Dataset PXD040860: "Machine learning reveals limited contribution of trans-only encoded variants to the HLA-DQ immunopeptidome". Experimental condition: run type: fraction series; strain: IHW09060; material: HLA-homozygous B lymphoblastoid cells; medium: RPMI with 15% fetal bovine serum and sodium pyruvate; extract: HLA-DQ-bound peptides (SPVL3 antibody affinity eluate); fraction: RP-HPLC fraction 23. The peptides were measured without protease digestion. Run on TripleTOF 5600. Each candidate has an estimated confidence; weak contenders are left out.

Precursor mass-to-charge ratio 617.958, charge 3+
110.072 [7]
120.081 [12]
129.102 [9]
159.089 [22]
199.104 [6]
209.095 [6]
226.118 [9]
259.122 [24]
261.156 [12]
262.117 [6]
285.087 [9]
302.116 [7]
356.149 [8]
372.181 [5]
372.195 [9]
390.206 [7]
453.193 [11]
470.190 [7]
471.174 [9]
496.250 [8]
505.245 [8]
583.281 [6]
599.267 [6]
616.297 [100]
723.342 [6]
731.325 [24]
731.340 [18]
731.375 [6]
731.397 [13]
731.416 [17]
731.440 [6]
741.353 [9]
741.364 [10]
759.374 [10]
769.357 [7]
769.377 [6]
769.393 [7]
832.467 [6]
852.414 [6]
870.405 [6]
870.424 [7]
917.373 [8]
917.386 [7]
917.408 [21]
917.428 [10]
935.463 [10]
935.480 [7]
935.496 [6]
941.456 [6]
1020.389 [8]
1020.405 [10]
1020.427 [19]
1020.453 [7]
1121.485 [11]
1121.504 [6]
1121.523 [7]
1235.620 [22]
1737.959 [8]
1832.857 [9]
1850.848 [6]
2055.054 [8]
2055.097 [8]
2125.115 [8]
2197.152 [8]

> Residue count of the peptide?
A total of 15 residues.

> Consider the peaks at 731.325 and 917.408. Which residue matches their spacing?
Subtraction gives 186.083, which matches the residue mass of tryptophan (W) (186.079).

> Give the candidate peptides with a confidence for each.
FNKDLLTCWDPEENK
Est. probability: 99%

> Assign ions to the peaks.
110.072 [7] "none"
120.081 [12] "immonium F"
129.102 [9] "y1-H2O"
159.089 [22] "immonium W"
199.104 [6] "none"
209.095 [6] "none"
226.118 [9] "none"
259.122 [24] "none"
261.156 [12] "y2"
262.117 [6] "b2"
285.087 [9] "none"
302.116 [7] "int WD"
356.149 [8] "int PEE"
372.181 [5] "y3-H2O"
372.195 [9] "b3-H2O"
390.206 [7] "b3"
453.193 [11] "none"
470.190 [7] "int PEEN"
471.174 [9] "int DPEE"
496.250 [8] "none"
505.245 [8] "b4"
583.281 [6] "none"
599.267 [6] "y5-NH3"
616.297 [100] "y5"
723.342 [6] "b12-NH3²⁺"
731.325 [24] "y6"
731.340 [18] "none"
731.375 [6] "none"
731.397 [13] "none"
731.416 [17] "b6"
731.440 [6] "none"
741.353 [9] "none"
741.364 [10] "none"
759.374 [10] "none"
769.357 [7] "none"
769.377 [6] "none"
769.393 [7] "none"
832.467 [6] "b7"
852.414 [6] "none"
870.405 [6] "none"
870.424 [7] "none"
917.373 [8] "none"
917.386 [7] "none"
917.408 [21] "y7"
917.428 [10] "b8-H2O"
935.463 [10] "b8"
935.480 [7] "none"
935.496 [6] "none"
941.456 [6] "none"
1020.389 [8] "none"
1020.405 [10] "y8"
1020.427 [19] "none"
1020.453 [7] "none"
1121.485 [11] "y9"
1121.504 [6] "none"
1121.523 [7] "b9"
1235.620 [22] "none"
1737.959 [8] "none"
1832.857 [9] "none"
1850.848 [6] "none"
2055.054 [8] "none"
2055.097 [8] "none"
2125.115 [8] "none"
2197.152 [8] "none"

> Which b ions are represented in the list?
b2, b3, b4, b6, b7, b8 and b9.

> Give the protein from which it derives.
HLA class II histocompatibility antigen, DM beta chain (HLA-DMB, P28068), residues 46 to 60.